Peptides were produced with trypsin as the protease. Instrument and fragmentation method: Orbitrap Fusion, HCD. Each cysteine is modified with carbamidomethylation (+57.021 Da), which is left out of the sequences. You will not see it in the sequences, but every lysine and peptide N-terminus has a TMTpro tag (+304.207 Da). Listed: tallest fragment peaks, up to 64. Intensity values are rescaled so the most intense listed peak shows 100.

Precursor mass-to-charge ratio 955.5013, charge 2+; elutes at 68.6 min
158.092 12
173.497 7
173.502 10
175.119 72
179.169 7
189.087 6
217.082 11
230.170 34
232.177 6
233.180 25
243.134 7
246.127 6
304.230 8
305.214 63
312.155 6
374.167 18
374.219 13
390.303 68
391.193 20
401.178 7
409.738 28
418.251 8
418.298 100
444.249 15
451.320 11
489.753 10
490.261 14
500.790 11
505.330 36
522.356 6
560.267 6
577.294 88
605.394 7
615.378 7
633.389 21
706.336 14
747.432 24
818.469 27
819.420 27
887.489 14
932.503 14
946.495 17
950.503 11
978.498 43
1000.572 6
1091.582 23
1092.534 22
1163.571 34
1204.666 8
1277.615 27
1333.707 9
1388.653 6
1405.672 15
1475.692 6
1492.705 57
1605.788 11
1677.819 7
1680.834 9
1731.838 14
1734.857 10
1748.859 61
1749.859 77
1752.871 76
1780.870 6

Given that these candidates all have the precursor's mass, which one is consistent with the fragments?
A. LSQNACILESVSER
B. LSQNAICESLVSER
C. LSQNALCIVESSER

It's A: LSQNACILESVSER. The matched b and y ions number 21 for A, 15 for B and 16 for C.

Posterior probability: 99%
Peak labels: y1 at 175.119 | y3 at 391.193 | y4 at 490.261 | y5 at 577.294 | y6 at 706.336 | y7 at 819.420 | y8 at 932.503 | y9 at 1092.534 | y10 at 1163.571 | y11 at 1277.615 | y12 at 1405.672 | y13 at 1492.705 | b1 at 418.298 | b2 at 505.330 | b3 at 633.389 | b4 at 747.432 | b5 at 818.469 | b6 at 978.498 | b7 at 1091.582 | b8 at 1204.666 | b9 at 1333.707 | y1-NH3 at 158.092 | y3-NH3 at 374.167 | y5-NH3 at 560.267 | y12-NH3 at 1388.653 | b3-H2O at 615.378 | a1 at 390.303 | a3 at 605.394 | a6 at 950.503 | precursor-H2O++ at 946.495 | internal ES-CO at 189.087 | internal ES at 217.082 | internal LE at 243.134 | internal SQNA at 401.178 | tag ion at 305.214